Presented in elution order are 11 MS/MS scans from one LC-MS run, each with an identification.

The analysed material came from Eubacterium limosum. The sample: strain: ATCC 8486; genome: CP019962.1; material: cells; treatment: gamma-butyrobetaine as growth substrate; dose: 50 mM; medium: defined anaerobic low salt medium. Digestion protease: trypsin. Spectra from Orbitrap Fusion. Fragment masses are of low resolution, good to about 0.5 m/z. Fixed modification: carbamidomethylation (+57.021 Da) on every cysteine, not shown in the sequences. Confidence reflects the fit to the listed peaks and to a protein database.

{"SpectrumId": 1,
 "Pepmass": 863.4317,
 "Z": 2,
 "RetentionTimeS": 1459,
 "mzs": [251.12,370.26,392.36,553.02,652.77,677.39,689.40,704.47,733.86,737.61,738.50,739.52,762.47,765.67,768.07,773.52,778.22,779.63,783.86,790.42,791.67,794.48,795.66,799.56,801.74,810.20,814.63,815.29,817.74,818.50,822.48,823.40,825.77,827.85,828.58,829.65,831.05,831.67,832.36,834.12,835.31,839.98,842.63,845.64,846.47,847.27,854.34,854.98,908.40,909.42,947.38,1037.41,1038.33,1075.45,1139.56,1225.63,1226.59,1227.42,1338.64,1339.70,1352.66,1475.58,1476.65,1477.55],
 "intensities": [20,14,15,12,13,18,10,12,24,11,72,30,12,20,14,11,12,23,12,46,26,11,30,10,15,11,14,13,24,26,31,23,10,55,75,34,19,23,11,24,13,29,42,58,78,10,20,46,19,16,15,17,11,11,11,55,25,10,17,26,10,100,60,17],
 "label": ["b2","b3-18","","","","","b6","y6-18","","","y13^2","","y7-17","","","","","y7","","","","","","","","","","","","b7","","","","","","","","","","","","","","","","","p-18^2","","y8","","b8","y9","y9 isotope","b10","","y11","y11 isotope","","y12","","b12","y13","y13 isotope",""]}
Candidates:
#1 HIHLSTEEGANYNLK, high
Bond coverage: 8 of 14

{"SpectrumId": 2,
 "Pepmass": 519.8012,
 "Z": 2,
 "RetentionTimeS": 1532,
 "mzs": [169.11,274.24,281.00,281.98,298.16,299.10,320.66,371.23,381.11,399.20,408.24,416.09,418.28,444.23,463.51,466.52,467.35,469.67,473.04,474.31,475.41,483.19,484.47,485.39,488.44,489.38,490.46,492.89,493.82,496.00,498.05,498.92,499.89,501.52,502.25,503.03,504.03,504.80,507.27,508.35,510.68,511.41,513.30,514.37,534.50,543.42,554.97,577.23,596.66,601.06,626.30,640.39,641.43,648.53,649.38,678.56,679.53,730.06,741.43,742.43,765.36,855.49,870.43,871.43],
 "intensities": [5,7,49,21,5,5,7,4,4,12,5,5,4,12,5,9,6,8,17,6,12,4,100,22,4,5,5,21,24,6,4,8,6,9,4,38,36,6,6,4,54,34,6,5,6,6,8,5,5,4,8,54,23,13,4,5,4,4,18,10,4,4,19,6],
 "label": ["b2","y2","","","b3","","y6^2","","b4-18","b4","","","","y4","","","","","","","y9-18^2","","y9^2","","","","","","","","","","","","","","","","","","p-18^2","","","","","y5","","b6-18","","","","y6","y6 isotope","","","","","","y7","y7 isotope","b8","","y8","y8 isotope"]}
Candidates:
#1 APETPVGIVR, high
Bond coverage: 7 of 9

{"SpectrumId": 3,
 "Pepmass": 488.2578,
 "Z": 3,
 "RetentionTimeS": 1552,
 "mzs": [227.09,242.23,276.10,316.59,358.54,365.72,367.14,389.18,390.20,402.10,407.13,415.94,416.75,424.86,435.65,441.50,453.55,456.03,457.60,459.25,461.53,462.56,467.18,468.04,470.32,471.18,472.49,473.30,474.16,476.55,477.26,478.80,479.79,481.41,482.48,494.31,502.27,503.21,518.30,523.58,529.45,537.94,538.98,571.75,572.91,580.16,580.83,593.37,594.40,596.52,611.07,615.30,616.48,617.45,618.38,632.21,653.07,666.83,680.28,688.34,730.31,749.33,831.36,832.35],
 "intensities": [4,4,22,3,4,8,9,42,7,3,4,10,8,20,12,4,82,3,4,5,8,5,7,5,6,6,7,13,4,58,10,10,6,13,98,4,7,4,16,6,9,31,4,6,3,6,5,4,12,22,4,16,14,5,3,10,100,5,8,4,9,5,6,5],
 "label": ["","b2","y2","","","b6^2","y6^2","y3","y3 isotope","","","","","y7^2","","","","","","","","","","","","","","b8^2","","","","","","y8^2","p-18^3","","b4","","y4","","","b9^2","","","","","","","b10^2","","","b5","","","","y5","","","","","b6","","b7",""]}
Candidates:
#1 LKEMIDTNEITR, high
Bond coverage: 8 of 11

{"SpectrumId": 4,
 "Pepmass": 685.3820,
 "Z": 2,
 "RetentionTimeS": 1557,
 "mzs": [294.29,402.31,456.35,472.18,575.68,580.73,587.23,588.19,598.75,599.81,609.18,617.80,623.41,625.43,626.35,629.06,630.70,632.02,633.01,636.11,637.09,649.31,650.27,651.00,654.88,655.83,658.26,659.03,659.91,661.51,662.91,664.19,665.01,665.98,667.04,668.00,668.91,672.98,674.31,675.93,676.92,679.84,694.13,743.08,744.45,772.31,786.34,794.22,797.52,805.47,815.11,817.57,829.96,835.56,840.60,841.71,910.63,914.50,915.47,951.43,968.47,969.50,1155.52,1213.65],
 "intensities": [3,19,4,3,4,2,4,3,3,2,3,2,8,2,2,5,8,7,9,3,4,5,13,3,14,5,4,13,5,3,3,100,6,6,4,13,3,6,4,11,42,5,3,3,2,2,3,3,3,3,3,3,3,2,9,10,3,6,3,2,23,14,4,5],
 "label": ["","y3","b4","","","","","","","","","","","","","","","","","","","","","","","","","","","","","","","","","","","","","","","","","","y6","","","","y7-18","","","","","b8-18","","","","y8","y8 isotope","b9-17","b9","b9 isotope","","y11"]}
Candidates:
#1 RAVEVALNDLNR, high
Bond coverage: 4 of 11

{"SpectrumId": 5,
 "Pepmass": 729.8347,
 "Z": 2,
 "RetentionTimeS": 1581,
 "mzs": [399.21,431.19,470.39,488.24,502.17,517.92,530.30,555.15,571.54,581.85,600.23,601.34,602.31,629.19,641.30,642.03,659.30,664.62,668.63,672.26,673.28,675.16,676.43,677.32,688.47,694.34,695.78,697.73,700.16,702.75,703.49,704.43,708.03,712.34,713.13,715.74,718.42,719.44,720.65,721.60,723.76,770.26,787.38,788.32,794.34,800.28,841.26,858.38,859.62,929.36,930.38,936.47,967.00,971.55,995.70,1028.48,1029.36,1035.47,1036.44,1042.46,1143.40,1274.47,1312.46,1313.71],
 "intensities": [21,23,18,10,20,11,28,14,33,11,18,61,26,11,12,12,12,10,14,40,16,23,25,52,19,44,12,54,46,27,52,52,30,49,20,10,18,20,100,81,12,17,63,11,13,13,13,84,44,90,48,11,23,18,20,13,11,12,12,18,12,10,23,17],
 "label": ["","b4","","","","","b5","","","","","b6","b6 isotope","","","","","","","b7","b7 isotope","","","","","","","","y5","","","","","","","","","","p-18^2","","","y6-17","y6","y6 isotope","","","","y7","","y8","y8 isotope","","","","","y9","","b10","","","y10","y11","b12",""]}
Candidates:
#1 LAMDVAASEM[Oxidation]YNK, high
Bond coverage: 9 of 12

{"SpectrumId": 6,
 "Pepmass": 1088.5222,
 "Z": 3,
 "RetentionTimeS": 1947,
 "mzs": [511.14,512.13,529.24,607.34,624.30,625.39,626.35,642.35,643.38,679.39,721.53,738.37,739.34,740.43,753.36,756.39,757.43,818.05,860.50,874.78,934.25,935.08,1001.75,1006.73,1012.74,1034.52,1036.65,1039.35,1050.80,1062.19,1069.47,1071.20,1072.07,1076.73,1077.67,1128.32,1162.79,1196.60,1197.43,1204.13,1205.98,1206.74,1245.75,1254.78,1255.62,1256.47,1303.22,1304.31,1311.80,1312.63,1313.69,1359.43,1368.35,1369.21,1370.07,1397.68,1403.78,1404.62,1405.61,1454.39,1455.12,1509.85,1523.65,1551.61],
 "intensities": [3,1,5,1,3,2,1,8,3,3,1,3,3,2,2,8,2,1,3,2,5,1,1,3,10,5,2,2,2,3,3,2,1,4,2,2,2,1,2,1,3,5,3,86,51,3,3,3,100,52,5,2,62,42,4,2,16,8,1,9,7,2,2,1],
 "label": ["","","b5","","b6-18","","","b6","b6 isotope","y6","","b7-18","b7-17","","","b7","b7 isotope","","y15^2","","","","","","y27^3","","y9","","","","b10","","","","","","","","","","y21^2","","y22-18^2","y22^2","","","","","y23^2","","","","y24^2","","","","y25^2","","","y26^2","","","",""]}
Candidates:
#1 LDQTAINPSEQSIFITHGDCLEDAQYVAK, high
Bond coverage: 11 of 28

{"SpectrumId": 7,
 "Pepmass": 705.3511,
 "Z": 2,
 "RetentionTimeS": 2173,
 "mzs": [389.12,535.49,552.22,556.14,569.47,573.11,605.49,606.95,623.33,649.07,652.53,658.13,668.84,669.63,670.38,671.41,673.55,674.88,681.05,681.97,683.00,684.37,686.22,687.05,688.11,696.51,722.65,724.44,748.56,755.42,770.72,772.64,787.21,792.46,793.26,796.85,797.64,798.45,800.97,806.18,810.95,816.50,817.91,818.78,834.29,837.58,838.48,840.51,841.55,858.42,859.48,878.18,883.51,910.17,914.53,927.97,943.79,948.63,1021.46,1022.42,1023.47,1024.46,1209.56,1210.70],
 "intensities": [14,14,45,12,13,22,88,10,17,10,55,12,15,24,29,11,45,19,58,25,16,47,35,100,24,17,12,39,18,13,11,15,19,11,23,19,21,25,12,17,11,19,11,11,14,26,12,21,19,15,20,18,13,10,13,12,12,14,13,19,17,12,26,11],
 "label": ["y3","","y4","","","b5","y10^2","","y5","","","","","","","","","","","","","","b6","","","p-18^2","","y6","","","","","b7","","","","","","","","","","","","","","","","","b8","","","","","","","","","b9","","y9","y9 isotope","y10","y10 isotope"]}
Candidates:
#1 AEWDALTAYLEK, high
Bond coverage: 7 of 11

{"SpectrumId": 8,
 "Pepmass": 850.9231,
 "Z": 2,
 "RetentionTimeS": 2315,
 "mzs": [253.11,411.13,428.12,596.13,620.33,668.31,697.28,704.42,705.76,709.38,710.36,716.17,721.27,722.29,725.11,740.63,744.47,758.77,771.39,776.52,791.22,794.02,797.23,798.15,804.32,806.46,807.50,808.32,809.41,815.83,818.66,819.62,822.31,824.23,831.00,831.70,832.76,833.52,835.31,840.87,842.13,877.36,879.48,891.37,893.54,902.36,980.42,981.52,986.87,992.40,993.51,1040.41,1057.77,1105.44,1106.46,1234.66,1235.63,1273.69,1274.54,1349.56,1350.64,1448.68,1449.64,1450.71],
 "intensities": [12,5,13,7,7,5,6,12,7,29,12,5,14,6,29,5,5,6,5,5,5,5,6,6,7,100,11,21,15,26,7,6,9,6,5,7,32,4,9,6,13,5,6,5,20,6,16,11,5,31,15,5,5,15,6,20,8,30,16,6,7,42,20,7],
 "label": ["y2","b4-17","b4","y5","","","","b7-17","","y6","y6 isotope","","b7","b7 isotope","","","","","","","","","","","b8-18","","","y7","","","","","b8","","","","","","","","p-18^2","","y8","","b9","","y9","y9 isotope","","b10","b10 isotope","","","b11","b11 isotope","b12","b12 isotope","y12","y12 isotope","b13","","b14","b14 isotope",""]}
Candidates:
#1 NSPEPPVTAVLEDVYA, high
Bond coverage: 9 of 15

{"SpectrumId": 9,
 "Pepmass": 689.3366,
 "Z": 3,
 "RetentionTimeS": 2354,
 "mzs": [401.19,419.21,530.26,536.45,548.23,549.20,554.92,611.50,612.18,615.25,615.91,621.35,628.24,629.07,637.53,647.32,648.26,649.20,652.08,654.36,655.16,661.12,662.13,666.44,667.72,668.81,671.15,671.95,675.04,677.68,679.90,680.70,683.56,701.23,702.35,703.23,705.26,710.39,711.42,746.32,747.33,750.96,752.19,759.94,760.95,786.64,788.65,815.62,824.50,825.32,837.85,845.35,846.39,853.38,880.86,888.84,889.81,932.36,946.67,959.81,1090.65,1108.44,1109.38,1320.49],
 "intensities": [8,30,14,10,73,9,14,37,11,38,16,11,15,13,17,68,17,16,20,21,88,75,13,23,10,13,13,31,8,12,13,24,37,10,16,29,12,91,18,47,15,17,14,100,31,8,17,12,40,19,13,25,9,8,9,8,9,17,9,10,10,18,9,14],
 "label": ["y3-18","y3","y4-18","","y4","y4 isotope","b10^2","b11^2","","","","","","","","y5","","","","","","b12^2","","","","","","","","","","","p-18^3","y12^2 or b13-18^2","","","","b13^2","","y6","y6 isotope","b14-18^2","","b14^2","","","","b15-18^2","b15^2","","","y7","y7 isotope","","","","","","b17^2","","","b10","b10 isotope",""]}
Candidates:
#1 EDGSYNIETVLVVVEDER, fairly high
Bond coverage: 7 of 17

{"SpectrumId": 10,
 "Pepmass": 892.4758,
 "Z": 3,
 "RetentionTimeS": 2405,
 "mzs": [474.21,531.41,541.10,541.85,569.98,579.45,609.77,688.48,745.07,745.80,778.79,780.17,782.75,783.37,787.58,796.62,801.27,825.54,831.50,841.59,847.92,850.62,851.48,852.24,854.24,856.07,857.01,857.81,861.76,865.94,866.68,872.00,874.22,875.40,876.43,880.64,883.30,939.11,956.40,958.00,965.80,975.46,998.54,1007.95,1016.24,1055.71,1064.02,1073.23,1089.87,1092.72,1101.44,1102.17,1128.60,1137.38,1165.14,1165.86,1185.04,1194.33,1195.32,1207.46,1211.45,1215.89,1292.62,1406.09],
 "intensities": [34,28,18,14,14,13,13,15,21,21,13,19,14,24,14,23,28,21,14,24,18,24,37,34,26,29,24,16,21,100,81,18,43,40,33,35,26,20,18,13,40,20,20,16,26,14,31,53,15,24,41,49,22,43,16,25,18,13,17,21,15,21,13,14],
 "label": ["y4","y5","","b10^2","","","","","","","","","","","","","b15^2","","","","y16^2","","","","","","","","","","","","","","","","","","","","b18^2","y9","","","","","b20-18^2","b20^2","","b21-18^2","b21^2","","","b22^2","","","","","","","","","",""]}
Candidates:
#1 VDVPELKAETIVGYSVETTIGALDR, fairly high
Bond coverage: 8 of 24

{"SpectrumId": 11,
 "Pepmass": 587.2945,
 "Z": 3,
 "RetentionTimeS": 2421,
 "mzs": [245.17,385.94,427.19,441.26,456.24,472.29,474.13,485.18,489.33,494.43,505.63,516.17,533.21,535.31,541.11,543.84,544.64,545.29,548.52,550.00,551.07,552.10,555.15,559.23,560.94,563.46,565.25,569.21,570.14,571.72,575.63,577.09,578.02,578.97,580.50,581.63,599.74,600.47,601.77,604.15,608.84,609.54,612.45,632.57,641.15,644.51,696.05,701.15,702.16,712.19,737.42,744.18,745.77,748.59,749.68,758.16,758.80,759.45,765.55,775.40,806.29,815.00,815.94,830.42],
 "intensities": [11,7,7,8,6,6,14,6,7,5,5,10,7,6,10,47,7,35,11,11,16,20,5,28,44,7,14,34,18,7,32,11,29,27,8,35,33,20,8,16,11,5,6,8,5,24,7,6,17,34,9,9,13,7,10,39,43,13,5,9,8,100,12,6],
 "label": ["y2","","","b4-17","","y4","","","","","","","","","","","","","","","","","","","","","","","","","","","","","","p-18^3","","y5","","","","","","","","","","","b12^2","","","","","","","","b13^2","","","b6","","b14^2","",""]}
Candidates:
#1 NIETWMAGEQQNIIL, fairly high
Bond coverage: 6 of 14